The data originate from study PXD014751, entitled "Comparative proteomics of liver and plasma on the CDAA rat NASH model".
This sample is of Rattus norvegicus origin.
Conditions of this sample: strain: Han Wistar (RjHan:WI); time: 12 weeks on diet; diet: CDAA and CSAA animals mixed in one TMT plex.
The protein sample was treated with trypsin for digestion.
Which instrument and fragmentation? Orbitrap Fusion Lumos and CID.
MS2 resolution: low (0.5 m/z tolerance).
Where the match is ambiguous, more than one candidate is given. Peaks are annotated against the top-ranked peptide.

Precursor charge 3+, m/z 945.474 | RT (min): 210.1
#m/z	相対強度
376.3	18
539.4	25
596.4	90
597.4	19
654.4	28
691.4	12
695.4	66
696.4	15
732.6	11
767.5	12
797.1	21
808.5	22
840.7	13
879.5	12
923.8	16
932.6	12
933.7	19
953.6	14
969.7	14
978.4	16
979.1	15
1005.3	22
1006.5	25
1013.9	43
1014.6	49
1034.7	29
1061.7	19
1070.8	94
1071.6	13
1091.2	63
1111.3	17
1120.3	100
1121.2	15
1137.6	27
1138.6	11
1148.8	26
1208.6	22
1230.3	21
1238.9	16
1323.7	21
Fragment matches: 376.3: y1 | 539.4: y2 | 596.4: y3 | 597.4: y3 isotope | 691.4: b4 | 695.4: y4 | 696.4: y4 isotope | 732.6: b12-H2O^2 | 808.5: y5 | 879.5: y6 | 932.6: y7-H2O | 978.4: b16^2 | 1013.9: b17^2 | 1061.7: b18-H2O^2 | 1070.8: b18^2 | 1120.3: b19^2 | 1137.6: b8 | 1138.6: b8 isotope | 1148.8: b20^2 | 1208.6: b9 | 1230.3: b21^2 | 1323.7: b10
Ranked matches:
* (tmt)-NAYIDSLMADGTC(cam)QDAAIVGYK(tmt) 0.99
Modified residues: a TMT 6/10/11-plex tag on the N-terminus, carbamidomethylation on C13 and a TMT 6/10/11-plex tag on K22
Calculated mass: 2833.4032 Da
Protein match: Profilin-1 (Pfn1, P62963)
Location: 5-26
Protein's organism: Rattus norvegicus
Precursor neutral mass: 2833.400 Da
Cleavage: one end was not made by the enzyme
Order taken from the database: N1-I4, D5-M8, G11-A16